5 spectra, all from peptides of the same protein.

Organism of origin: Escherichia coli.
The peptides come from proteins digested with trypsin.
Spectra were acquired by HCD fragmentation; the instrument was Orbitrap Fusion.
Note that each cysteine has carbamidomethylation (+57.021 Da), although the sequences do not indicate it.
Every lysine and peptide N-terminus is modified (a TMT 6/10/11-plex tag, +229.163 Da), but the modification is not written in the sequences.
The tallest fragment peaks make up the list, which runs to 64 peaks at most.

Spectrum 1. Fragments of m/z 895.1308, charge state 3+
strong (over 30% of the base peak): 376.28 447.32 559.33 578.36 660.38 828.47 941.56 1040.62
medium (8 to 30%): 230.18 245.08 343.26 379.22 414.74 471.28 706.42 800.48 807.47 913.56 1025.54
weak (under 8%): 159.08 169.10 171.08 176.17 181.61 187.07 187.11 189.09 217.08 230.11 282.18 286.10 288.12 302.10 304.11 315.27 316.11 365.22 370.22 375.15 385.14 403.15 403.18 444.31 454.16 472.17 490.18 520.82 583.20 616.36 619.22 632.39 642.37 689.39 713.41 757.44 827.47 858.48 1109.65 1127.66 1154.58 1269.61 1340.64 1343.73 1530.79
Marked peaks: 159.08 -> int(DA-CO), 169.10 -> int(PA), 171.08 -> int(ST-H2O), 187.07 -> int(DA), 187.11 -> int(VS), 189.09 -> int(ST), 217.08 -> int(TD), 230.11 -> int(TQ), 245.08 -> int(DE), 282.18 -> int(PAI), 286.10 -> int(STD-H2O), 288.12 -> int(TDA), 302.10 -> int(DAD), 304.11 -> int(STD), 315.27 -> a(1), 316.11 -> int(ADE), 343.26 -> b(1), 375.15 -> int(STDA), 376.28 -> y(1), 403.15 -> int(TDAD), 403.18 -> int(VSTD), 444.31 -> b(2), 447.32 -> y(2), 559.33 -> b(3), 578.36 -> y(3), 632.39 -> a(4), 642.37 -> b(4)-H2O, 660.38 -> b(4), 689.39 -> y(4)-NH3, 706.42 -> y(4), 757.44 -> b(5), 800.48 -> a(6), 807.47 -> y(5), 828.47 -> b(6), 913.56 -> a(7), 941.56 -> b(7), 1025.54 -> y(7), 1040.62 -> b(8), 1109.65 -> b(9)-H2O, 1127.66 -> b(9), 1154.58 -> y(8), 1269.61 -> y(9), 1340.64 -> y(10), 1343.73 -> b(11)
Peptide: LTDTPAIVSTDADEMSTQMAK
Assignment confidence: firm

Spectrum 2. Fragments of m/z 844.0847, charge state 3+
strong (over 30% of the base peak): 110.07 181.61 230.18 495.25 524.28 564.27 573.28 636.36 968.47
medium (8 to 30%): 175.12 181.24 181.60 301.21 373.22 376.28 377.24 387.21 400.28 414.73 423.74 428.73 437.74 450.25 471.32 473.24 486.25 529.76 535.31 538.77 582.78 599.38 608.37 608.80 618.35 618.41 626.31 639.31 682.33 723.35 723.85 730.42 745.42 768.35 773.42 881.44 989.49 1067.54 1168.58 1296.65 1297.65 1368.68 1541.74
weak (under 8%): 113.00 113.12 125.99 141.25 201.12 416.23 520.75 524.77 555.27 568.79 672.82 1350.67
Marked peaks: 110.07 -> imm. H, 175.12 -> y(1), 201.12 -> int(TV), 377.24 -> b(1), 387.21 -> b(5)++, 428.73 -> b(6)-H2O++, 437.74 -> b(6)++, 486.25 -> b(7)-H2O++, 495.25 -> b(7)++, 524.28 -> y(4), 529.76 -> b(8)-H2O++, 535.31 -> b(3), 538.77 -> b(8)++, 573.28 -> b(9)-H2O++, 608.37 -> a(4), 608.80 -> b(10)-H2O++, 618.35 -> b(4)-H2O, 636.36 -> b(4), 639.31 -> y(5), 672.82 -> b(11)-H2O++, 723.35 -> b(12)-H2O++, 723.85 -> b(12)-NH3++, 745.42 -> a(5), 768.35 -> y(6), 773.42 -> b(5), 881.44 -> y(7), 968.47 -> y(8), 989.49 -> b(7), 1067.54 -> y(9), 1168.58 -> y(10), 1296.65 -> y(11), 1297.65 -> y(11) 13C, 1350.67 -> y(12)-NH3, 1541.74 -> y(14)
Peptide: FASTHTDSSAQTVSLEDYVSR
Assignment confidence: firm

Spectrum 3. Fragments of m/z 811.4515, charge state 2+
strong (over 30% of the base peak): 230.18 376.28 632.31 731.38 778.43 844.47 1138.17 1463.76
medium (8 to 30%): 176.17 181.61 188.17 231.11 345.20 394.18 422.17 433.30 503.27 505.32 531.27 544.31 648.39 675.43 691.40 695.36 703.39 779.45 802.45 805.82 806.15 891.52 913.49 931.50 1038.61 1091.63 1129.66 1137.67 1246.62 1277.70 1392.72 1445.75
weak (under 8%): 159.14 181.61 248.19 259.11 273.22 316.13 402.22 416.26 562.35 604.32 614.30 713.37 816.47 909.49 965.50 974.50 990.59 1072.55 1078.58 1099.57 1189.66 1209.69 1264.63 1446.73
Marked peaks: 316.13 -> int(WE), 345.20 -> b(1), 376.28 -> y(1), 402.22 -> b(2), 503.27 -> a(3), 505.32 -> y(2), 531.27 -> b(3), 604.32 -> a(4), 614.30 -> b(4)-H2O, 632.31 -> b(4), 691.40 -> y(3), 703.39 -> a(5), 713.37 -> b(5)-H2O, 731.38 -> b(5), 778.43 -> y(4), 802.45 -> precursor-H2O++, 816.47 -> a(6), 844.47 -> b(6), 891.52 -> y(5), 913.49 -> b(7)-H2O, 931.50 -> b(7), 990.59 -> y(6), 1091.63 -> y(7), 1099.57 -> b(8)-H2O, 1246.62 -> b(9), 1277.70 -> y(9)
Peptide: DGETVISWEK
Assignment confidence: firm

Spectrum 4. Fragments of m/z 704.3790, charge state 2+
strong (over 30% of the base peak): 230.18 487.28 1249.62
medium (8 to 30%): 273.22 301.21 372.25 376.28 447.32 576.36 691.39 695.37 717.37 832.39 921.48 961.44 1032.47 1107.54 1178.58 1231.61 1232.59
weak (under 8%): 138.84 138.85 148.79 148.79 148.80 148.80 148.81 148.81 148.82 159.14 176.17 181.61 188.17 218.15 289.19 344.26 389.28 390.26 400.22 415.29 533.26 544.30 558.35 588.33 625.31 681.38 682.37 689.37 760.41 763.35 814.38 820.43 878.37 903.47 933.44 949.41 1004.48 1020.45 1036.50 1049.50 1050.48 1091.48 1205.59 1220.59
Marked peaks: 273.22 -> a(1), 301.21 -> b(1), 344.26 -> a(2), 372.25 -> b(2), 376.28 -> y(1), 447.32 -> y(2), 487.28 -> b(3), 558.35 -> y(3)-H2O, 576.36 -> y(3), 588.33 -> b(4), 689.37 -> a(5), 691.39 -> y(4), 695.37 -> precursor-H2O++, 717.37 -> b(5), 814.38 -> b(6)-H2O, 820.43 -> y(5), 832.39 -> b(6), 903.47 -> y(6)-H2O, 921.48 -> y(6), 933.44 -> a(7), 961.44 -> b(7), 1004.48 -> a(8), 1032.47 -> b(8), 1036.50 -> y(7), 1107.54 -> y(8)
Peptide: AADTEDEAK
Assignment confidence: firm

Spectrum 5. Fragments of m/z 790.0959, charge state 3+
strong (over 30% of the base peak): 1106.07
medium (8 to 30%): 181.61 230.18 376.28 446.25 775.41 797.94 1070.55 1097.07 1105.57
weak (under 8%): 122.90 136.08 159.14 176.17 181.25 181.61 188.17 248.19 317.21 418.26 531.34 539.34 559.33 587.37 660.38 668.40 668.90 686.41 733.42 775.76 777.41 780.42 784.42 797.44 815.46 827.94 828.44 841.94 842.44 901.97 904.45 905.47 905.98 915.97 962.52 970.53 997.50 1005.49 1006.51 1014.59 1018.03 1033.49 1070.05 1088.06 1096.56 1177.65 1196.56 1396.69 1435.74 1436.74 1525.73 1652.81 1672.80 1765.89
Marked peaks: 136.08 -> imm. Y, 317.21 -> b(1), 376.28 -> y(1), 418.26 -> a(2), 446.25 -> b(2), 531.34 -> a(3), 539.34 -> y(2), 559.33 -> b(3), 660.38 -> b(4), 668.40 -> y(6)++, 668.90 -> y(6)++ 13C, 686.41 -> y(3), 775.41 -> b(5), 777.41 -> b(9)++, 784.42 -> precursor-NH3+++, 797.44 -> y(8)++, 797.94 -> y(8)++ 13C, 815.46 -> y(4), 841.94 -> b(10)++, 842.44 -> b(10)++ 13C, 904.45 -> b(6), 905.47 -> y(10)++, 1018.03 -> y(12)-NH3++, 1033.49 -> b(7), 1196.56 -> b(8)
Peptide: SEITDEEYKEFYK
Assignment confidence: firm

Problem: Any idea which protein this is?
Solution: Chaperone protein HtpG (htpG, P0A6Z5).

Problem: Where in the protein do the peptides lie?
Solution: DGETVISWEK (217-226), SEITDEEYKEFYK (239-251), FASTHTDSSAQTVSLEDYVSR (402-422), LTDTPAIVSTDADEMSTQMAK (532-552), AADTEDEAK (580-588).

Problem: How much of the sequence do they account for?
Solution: 74 of its 624 residues (12%).